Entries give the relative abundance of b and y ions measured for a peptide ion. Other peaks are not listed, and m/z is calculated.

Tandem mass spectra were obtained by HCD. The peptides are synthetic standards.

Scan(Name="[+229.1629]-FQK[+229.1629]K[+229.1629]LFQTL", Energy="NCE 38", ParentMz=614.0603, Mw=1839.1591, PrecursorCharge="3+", x=[132.102, 233.150, 361.208, 377.239, 431.781, 505.297, 610.410, 666.952, 668.442, 732.471, 740.486, 804.516, 855.039, 978.619], h=[500, 812, 125, 937, 312, 375, 749, 749, 250, 749, 999, 874, 62, 187], ann=["y1", "y2", "y3", "b1", "b3++", "b2", "b4++", "b5++", "y7++", "y8++", "b6++", "b7++", "b8++", "y6"])

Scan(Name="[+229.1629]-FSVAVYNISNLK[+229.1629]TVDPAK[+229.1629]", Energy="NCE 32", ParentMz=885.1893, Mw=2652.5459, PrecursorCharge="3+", x=[376.276, 377.239, 447.313, 464.271, 544.366, 563.339, 608.887, 634.376, 659.393, 665.429, 722.450, 733.445, 758.461, 765.966, 859.509, 896.508, 898.030, 948.553, 961.062, 998.088, 1046.114, 1055.601, 1123.635, 1139.165, 1139.646], h=[346, 93, 27, 93, 999, 133, 40, 293, 80, 27, 27, 186, 40, 67, 107, 107, 146, 80, 107, 107, 133, 919, 67, 133, 160], ann=["y1", "b1", "y2", "b2", "y3", "b3", "y7++", "b4", "y4", "y8++", "y9++", "b5", "y5", "y10++", "y6", "b6", "b12++", "b13++", "y13++", "b14++", "y15++", "b15++", "b8", "y17++", "b17++"])

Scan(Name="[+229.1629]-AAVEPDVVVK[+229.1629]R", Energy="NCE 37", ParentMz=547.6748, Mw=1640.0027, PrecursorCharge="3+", x=[175.119, 301.207, 316.226, 365.760, 372.244, 415.295, 471.313, 521.335, 532.377, 585.856, 600.355, 631.445, 635.390, 670.909, 697.408, 730.514, 733.953, 812.435, 829.582, 911.504, 944.609, 1010.572, 1041.662, 1170.704, 1269.773], h=[340, 160, 30, 50, 250, 999, 330, 579, 30, 80, 649, 50, 70, 170, 30, 100, 170, 719, 90, 150, 50, 60, 440, 100, 30], ann=["y1", "b1", "y3++", "y4++", "b2", "y5++", "b3", "y7++", "y2", "y8++", "b4", "y3", "y9++", "y10++", "b5", "y4", "b10++", "b6", "y5", "b7", "y6", "b8", "y7", "y8", "y9"])

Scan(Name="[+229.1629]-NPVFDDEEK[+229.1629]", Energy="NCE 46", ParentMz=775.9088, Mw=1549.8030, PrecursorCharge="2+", x=[344.213, 376.276, 441.266, 505.318, 540.334, 634.361, 687.403, 749.388, 802.430, 864.415, 917.457, 1011.483, 1207.604], h=[999, 270, 310, 130, 120, 130, 20, 90, 30, 50, 30, 50, 20], ann=["b1", "y1", "b2", "y2", "b3", "y3", "b4", "y4", "b5", "y5", "b6", "y6", "y8"])

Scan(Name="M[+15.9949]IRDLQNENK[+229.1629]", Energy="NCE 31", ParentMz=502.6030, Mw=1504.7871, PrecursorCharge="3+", x=[261.127, 266.631, 310.184, 323.173, 367.206, 376.276, 387.202, 417.228, 444.224, 490.319, 508.745, 532.255, 619.361, 623.341, 645.339, 733.404, 773.397, 887.440, 1016.483], h=[30, 60, 40, 80, 20, 599, 120, 30, 50, 999, 40, 150, 260, 40, 410, 310, 400, 150, 30], ann=["b2", "b4++", "y3++", "b5++", "y4++", "y1", "b6++", "b3", "b7++", "y2", "b8++", "b4", "y3", "y8++", "b5", "y4", "b6", "b7", "b8"])

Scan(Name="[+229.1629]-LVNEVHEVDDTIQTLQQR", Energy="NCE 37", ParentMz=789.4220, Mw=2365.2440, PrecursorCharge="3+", x=[175.119, 303.178, 343.254, 431.236, 442.323, 461.271, 525.793, 544.320, 556.366, 575.327, 632.840, 645.368, 685.408, 690.354, 723.365, 740.878, 773.426, 784.477, 791.895, 797.420, 861.449, 886.510, 921.536, 987.558, 1050.578, 1102.585, 1217.612, 1316.680, 1445.723, 1582.782], h=[120, 50, 140, 70, 130, 569, 519, 80, 200, 100, 110, 170, 999, 170, 10, 70, 260, 989, 40, 10, 20, 140, 50, 230, 20, 180, 260, 230, 150, 30], ann=["y1", "y2", "b1", "y3", "b2", "b6++", "b7++", "y4", "b3", "b8++", "b9++", "y5", "b4", "b10++", "y12++", "b11++", "y6", "b5", "y13++", "b12++", "b13++", "y7", "b6", "y8", "b7", "y9", "y10", "y11", "y12", "y13"])

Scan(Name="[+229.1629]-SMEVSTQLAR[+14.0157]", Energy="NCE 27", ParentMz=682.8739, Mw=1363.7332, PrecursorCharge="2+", x=[189.135, 260.172, 317.202, 448.243, 577.285, 602.362, 676.354, 689.394, 763.386, 788.462, 864.433, 917.505, 992.492, 1048.546, 1105.576, 1176.613], h=[999, 80, 400, 210, 569, 80, 559, 380, 190, 360, 160, 180, 310, 270, 230, 390], ann=["y1", "y2", "b1", "b2", "b3", "y5", "b4", "y6", "b5", "y7", "b6", "y8", "b7", "y9", "b8", "b9"])

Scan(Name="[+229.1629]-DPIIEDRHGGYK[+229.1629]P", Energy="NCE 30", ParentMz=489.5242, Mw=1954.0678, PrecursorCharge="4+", x=[116.071, 345.197, 348.536, 386.879, 402.554, 421.561, 429.893, 440.568, 442.250, 444.250, 473.328, 494.923, 505.282, 534.798, 537.633, 555.334, 579.815, 603.327, 614.009, 631.838, 636.392, 644.336, 660.349, 668.418, 693.413, 700.878, 741.881, 757.420, 797.461, 887.494, 912.488], h=[340, 360, 20, 30, 30, 40, 30, 110, 549, 30, 210, 90, 10, 70, 30, 809, 250, 70, 999, 20, 10, 919, 160, 80, 20, 739, 50, 20, 20, 20, 20], ann=["y1", "b1", "y7+++", "y8+++", "b8+++", "b9+++", "y9+++", "b10+++", "b2", "y6++", "y2", "b11+++", "y11+++", "b7++", "y12+++", "b3", "y8++", "b8++", "b12+++", "b9++", "y3", "y9++", "b10++", "b4", "y4", "y10++", "b11++", "y11++", "b5", "y6", "b6"])

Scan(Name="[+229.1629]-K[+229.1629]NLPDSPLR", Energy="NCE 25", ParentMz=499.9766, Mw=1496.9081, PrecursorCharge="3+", x=[175.119, 294.218, 342.687, 351.239, 385.256, 407.781, 472.288, 513.821, 557.337, 605.863, 662.405, 684.367, 797.452, 911.495], h=[210, 60, 20, 80, 20, 380, 460, 999, 200, 30, 340, 230, 30, 40], ann=["y1", "b1++", "y6++", "b2++", "y3", "b3++", "y4", "b5++", "b6++", "b7++", "b8++", "y6", "y7", "y8"])

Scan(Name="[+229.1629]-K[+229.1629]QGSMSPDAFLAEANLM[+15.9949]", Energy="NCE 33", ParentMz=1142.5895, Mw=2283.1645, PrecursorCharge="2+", x=[166.053, 279.137, 393.180, 464.217, 587.428, 593.260, 645.350, 664.297, 680.868, 715.487, 754.403, 772.508, 810.945, 846.463, 859.540, 910.984, 946.503, 990.581, 1003.524, 1060.067, 1077.613, 1289.692, 1360.729, 1507.798, 1620.882, 1691.919, 1820.962], h=[330, 370, 100, 90, 170, 30, 649, 40, 599, 90, 999, 40, 719, 490, 90, 639, 230, 150, 250, 70, 260, 170, 90, 90, 60, 30, 30], ann=["y1", "y2", "y3", "y4", "b1", "y5", "b8++", "y6", "b9++", "b2", "b10++", "b3", "b11++", "b12++", "b4", "b13++", "b14++", "b5", "b15++", "b16++", "b6", "b8", "b9", "b10", "b11", "b12", "b13"])

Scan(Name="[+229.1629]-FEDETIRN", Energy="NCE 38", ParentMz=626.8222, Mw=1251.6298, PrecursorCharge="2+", x=[133.061, 289.162, 377.239, 402.246, 503.294, 506.281, 560.795, 621.308, 632.336, 747.363, 750.351, 851.398, 876.406, 964.482], h=[111, 111, 222, 74, 222, 222, 592, 999, 629, 185, 555, 888, 185, 259], ann=["y1", "y2", "b1", "y3", "y4", "b2", "b7++", "b3", "y5", "y6", "b4", "b5", "y7", "b6"])

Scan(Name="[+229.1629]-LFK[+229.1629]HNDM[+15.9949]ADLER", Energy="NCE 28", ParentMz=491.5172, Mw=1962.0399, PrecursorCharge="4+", x=[175.119, 304.162, 328.885, 343.254, 366.899, 375.676, 405.241, 417.246, 424.294, 433.190, 454.253, 477.932, 490.211, 492.823, 516.274, 532.273, 549.845, 553.969, 558.741, 596.983, 603.310, 607.358, 680.876, 750.345, 773.908, 865.372], h=[210, 50, 90, 10, 230, 20, 999, 170, 260, 20, 370, 120, 50, 599, 260, 220, 90, 30, 20, 70, 260, 80, 10, 70, 10, 30], ann=["y1", "y2", "b4+++", "b1", "b5+++", "y6++", "b6+++", "y3", "b3++", "y7++", "b7+++", "b8+++", "y8++", "b4++", "b9+++", "y4", "b5++", "b10+++", "y9++", "b11+++", "y5", "b6++", "b7++", "y6", "b9++", "y7"])

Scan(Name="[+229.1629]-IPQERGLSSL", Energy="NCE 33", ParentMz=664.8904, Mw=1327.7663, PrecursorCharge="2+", x=[132.102, 219.134, 306.166, 343.254, 427.258, 455.769, 493.767, 512.311, 555.827, 568.366, 599.343, 632.373, 697.408, 986.527], h=[20, 60, 30, 999, 110, 20, 60, 30, 50, 30, 80, 50, 40, 500], ann=["y1", "y2", "y3", "b1", "b5++", "b6++", "y9++", "b7++", "b8++", "b3", "b9++", "y6", "b4", "y9"])